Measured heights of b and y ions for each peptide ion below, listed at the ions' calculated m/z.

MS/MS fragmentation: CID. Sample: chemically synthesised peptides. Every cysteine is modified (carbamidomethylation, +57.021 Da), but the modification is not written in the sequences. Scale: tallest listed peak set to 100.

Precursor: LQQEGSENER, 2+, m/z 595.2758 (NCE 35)
mz[175.12]=1 [y1]
mz[242.15]=32 [b2]
mz[304.16]=4 [y2]
mz[346.15]=1 [y6(2+)]
mz[370.21]=11 [b3]
mz[410.68]=1 [y7(2+)]
mz[418.20]=7 [y3]
mz[474.70]=15 [y8(2+)]
mz[499.25]=16 [b4]
mz[538.73]=13 [y9(2+)]
mz[547.25]=10 [y4]
mz[556.27]=4 [b5]
mz[634.28]=8 [y5]
mz[643.30]=2 [b6]
mz[691.30]=39 [y6]
mz[772.35]=3 [b7]
mz[820.34]=36 [y7]
mz[886.39]=1 [b8]
mz[948.40]=100 [y8]
mz[1015.43]=2 [b9]
mz[1076.46]=1 [y9]

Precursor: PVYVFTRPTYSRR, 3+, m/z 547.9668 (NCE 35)
mz[166.11]=1 [y2(2+)]
mz[175.12]=4 [y1]
mz[197.13]=6 [b2]
mz[291.16]=1 [y4(2+)]
mz[331.22]=1 [y2]
mz[360.19]=6 [b3]
mz[390.21]=2 [y6(2+)]
mz[418.25]=1 [y3]
mz[432.24]=3 [b7(2+)]
mz[459.26]=5 [b4]
mz[468.26]=9 [y7(2+)]
mz[480.77]=1 [b8(2+)]
mz[518.79]=8 [y8(2+)]
mz[531.29]=4 [b9(2+)]
mz[581.32]=1 [y4]
mz[592.32]=21 [y9(2+)]
mz[606.33]=1 [b5]
mz[641.85]=19 [y10(2+)]
mz[656.34]=1 [b11(2+)]
mz[682.36]=1 [y5]
mz[707.38]=1 [b6]
mz[723.39]=100 [y11(2+)]
mz[734.39]=7 [b12(2+)]
mz[772.92]=12 [y12(2+)]
mz[779.42]=2 [y6]
mz[863.48]=1 [b7]
mz[935.52]=1 [y7]

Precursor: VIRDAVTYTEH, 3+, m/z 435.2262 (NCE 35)
mz[143.06]=1 [y2(2+)]
mz[156.08]=27 [y1]
mz[185.13]=5 [b3(2+)]
mz[193.59]=1 [y3(2+)]
mz[213.16]=6 [b2]
mz[242.65]=2 [b4(2+)]
mz[275.12]=24 [y4(2+)]
mz[278.17]=6 [b5(2+)]
mz[285.12]=3 [y2]
mz[325.64]=100 [y5(2+)]
mz[327.70]=56 [b6(2+)]
mz[369.26]=37 [b3]
mz[375.18]=11 [y6(2+)]
mz[378.22]=47 [b7(2+)]
mz[386.17]=40 [y3]
mz[459.76]=7 [b8(2+)]
mz[468.21]=4 [y8(2+)]
mz[484.29]=12 [b4]
mz[510.28]=7 [b9(2+)]
mz[546.26]=27 [y9(2+)]
mz[549.23]=56 [y4]
mz[555.32]=34 [b5]
mz[574.80]=49 [b10(2+)]
mz[602.80]=8 [y10(2+)]
mz[650.28]=80 [y5]
mz[654.39]=59 [b6]
mz[749.35]=1 [y6]
mz[755.44]=10 [b7]
mz[820.38]=1 [y7]
mz[918.50]=1 [b8]

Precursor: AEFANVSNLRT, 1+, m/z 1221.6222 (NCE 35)
mz[348.16]=1 [b3]
mz[389.25]=1 [y3]
mz[419.19]=1 [b4]
mz[503.29]=1 [y4]
mz[533.24]=2 [b5]
mz[590.33]=3 [y5]
mz[632.30]=5 [b6]
mz[689.39]=3 [y6]
mz[719.34]=2 [b7]
mz[803.44]=3 [y7]
mz[833.38]=2 [b8]
mz[874.47]=4 [y8]
mz[946.46]=9 [b9]
mz[1021.54]=100 [y9]
mz[1102.56]=41 [b10]
mz[1150.59]=1 [y10]

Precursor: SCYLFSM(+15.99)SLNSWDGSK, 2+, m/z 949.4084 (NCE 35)
mz[291.17]=6 [y3]
mz[406.19]=15 [y4]
mz[411.13]=20 [b3]
mz[453.72]=1 [y8(2+)]
mz[497.24]=1 [y9(2+)]
mz[524.22]=18 [b4]
mz[592.27]=19 [y5]
mz[614.27]=2 [y11(2+)]
mz[671.29]=21 [b5]
mz[679.30]=40 [y6]
mz[744.35]=6 [y13(2+)]
mz[758.32]=8 [b6]
mz[793.35]=52 [y7]
mz[825.88]=29 [y14(2+)]
mz[905.35]=27 [b7]
mz[906.43]=24 [y8]
mz[992.39]=5 [b8]
mz[993.46]=48 [y9]
mz[1105.47]=15 [b9]
mz[1140.50]=29 [y10]
mz[1219.51]=23 [b10]
mz[1227.53]=100 [y11]
mz[1306.54]=23 [b11]
mz[1374.60]=70 [y12]
mz[1487.68]=20 [y13]
mz[1492.62]=12 [b12]
mz[1607.65]=12 [b13]
mz[1650.75]=7 [y14]
mz[1664.67]=2 [b14]
mz[1751.70]=10 [b15]

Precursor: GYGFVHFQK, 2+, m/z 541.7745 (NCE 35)
mz[221.09]=12 [b2]
mz[275.17]=6 [y2]
mz[278.11]=18 [b3]
mz[280.15]=1 [y4(2+)]
mz[331.16]=1 [b6(2+)]
mz[403.22]=13 [y6(2+)]
mz[422.24]=30 [y3]
mz[425.18]=14 [b4]
mz[431.73]=100 [y7(2+)]
mz[468.72]=20 [b8(2+)]
mz[513.26]=34 [y8(2+)]
mz[524.25]=79 [b5]
mz[559.30]=51 [y4]
mz[658.37]=52 [y5]
mz[661.31]=27 [b6]
mz[805.44]=19 [y6]
mz[808.38]=17 [b7]
mz[862.46]=61 [y7]
mz[936.44]=30 [b8]

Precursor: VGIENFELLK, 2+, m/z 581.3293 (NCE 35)
mz[260.20]=13 [y2]
mz[270.18]=11 [b3]
mz[325.20]=1 [y5(2+)]
mz[373.28]=16 [y3]
mz[382.22]=3 [y6(2+)]
mz[399.22]=18 [b4]
mz[446.74]=3 [y7(2+)]
mz[502.32]=32 [y4]
mz[503.28]=57 [y8(2+)]
mz[513.27]=12 [b5]
mz[531.80]=13 [y9(2+)]
mz[649.39]=78 [y5]
mz[660.34]=5 [b6]
mz[763.43]=100 [y6]
mz[789.38]=6 [b7]
mz[892.48]=92 [y7]
mz[902.46]=14 [b8]
mz[1005.56]=19 [y8]
mz[1015.55]=22 [b9]
mz[1062.58]=45 [y9]

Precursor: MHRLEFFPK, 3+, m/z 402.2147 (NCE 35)
mz[147.11]=5 [y1]
mz[196.12]=1 [y3(2+)]
mz[213.11]=2 [b3(2+)]
mz[244.17]=8 [y2]
mz[269.11]=11 [b2]
mz[334.17]=10 [b5(2+)]
mz[334.18]=10 [y5(2+)]
mz[390.72]=27 [y6(2+)]
mz[391.23]=11 [y3]
mz[407.71]=5 [b6(2+)]
mz[425.21]=2 [b3]
mz[468.77]=45 [y7(2+)]
mz[481.24]=41 [b7(2+)]
mz[529.77]=10 [b8(2+)]
mz[537.30]=100 [y8(2+)]
mz[538.29]=95 [b4]
mz[538.30]=95 [y4]
mz[667.33]=3 [b5]
mz[667.34]=3 [y5]
mz[780.43]=2 [y6]
mz[814.40]=2 [b6]
mz[936.53]=1 [y7]
mz[961.47]=5 [b7]

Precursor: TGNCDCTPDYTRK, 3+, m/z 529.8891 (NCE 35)
mz[152.11]=1 [y2(2+)]
mz[159.08]=4 [b2]
mz[273.12]=4 [b3]
mz[284.17]=10 [y4(2+)]
mz[303.21]=7 [y2]
mz[390.21]=51 [y6(2+)]
mz[404.26]=5 [y3]
mz[433.15]=6 [b4]
mz[440.73]=16 [y7(2+)]
mz[520.75]=97 [y8(2+)]
mz[548.18]=9 [b5]
mz[567.32]=9 [y4]
mz[578.26]=35 [y9(2+)]
mz[658.27]=77 [y10(2+)]
mz[682.35]=8 [y5]
mz[708.21]=5 [b6]
mz[715.30]=100 [y11(2+)]
mz[721.28]=5 [b12(2+)]
mz[743.81]=56 [y12(2+)]
mz[779.40]=30 [y6]
mz[809.26]=5 [b7]
mz[880.45]=2 [y7]
mz[906.31]=1 [b8]
mz[1021.33]=3 [b9]
mz[1040.48]=1 [y8]
mz[1155.51]=1 [y9]